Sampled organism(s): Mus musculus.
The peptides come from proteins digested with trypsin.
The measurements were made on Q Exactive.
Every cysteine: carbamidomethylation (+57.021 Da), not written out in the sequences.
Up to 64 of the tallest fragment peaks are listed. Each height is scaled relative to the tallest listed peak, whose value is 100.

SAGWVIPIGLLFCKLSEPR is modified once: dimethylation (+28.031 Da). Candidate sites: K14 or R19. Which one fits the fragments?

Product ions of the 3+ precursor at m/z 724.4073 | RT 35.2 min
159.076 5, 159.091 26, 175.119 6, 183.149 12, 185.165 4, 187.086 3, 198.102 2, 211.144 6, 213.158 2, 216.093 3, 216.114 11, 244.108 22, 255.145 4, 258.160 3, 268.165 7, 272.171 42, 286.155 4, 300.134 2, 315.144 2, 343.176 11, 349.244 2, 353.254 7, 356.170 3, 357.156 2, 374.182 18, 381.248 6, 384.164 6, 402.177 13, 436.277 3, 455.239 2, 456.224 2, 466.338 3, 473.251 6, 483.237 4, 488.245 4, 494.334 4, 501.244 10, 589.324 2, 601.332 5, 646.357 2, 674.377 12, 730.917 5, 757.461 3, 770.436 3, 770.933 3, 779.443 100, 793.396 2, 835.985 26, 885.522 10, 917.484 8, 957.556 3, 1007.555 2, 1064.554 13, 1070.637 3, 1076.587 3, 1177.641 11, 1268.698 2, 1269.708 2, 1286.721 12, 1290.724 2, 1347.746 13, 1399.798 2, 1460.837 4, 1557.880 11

With the modification at K14, the peptide reads SAGWVIPIGLLFCK(me2)LSEPR. K14, not R19, is consistent with y1 at 175.119, y2 at 272.171 and y5 at 601.332.

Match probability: 0.90
Assigned peaks:
* 159.076 = b2
* 159.091 = immonium W
* 175.119 = y1
* 183.149 = int(IP-CO)
* 185.165 = int(VI-CO)
* 211.144 = int(IP)
* 213.158 = int(VI)
* 216.114 = int(GW-CO)
* 244.108 = int(GW)
* 255.145 = y2-NH3
* 258.160 = int(WV-CO)
* 268.165 = int(PIG)
* 272.171 = y2
* 286.155 = int(WV)
* 315.144 = int(AGW)
* 343.176 = int(GWV)
* 374.182 = a4
* 381.248 = int(IPIG)
* 384.164 = b4-H2O
* 402.177 = b4
* 473.251 = a5
* 483.237 = b5-H2O
* 488.245 = y4
* 494.334 = int(PIGLL)
* 501.244 = b5
* 589.324 = y9^2
* 601.332 = y5
* 674.377 = y11^2
* 730.917 = y12^2
* 757.461 = y6
* 770.436 = y13-H2O^2
* 770.933 = y13-NH3^2
* 779.443 = y13^2
* 835.985 = y14^2
* 885.522 = y15^2
* 917.484 = y7
* 1064.554 = y8
* 1177.641 = y9
* 1290.724 = y10
* 1347.746 = y11
* 1460.837 = y12
* 1557.880 = y13